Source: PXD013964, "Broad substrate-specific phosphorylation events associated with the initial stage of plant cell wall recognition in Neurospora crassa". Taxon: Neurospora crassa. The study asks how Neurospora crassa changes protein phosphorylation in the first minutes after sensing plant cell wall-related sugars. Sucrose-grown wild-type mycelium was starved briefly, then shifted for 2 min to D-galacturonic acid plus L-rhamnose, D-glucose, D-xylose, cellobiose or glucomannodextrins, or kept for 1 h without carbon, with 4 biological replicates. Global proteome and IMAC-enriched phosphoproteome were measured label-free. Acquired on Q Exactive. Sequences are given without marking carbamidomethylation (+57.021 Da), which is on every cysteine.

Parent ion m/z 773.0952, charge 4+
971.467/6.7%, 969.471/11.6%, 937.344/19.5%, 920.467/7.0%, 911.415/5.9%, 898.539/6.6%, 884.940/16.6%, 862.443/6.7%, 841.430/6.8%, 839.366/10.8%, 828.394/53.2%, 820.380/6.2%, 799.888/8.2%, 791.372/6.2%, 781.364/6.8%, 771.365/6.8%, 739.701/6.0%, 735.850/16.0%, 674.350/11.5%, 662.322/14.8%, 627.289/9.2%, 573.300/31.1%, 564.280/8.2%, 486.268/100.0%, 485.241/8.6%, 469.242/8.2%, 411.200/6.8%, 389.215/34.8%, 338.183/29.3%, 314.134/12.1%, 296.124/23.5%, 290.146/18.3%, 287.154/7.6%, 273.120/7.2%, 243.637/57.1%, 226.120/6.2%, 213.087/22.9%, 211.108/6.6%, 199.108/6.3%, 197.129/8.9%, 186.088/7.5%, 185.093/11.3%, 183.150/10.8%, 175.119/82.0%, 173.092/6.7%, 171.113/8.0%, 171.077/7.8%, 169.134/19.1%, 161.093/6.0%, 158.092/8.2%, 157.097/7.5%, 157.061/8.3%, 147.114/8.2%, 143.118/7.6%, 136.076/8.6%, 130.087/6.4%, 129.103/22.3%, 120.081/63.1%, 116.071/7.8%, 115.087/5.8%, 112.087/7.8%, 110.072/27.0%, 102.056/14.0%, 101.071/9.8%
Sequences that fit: none found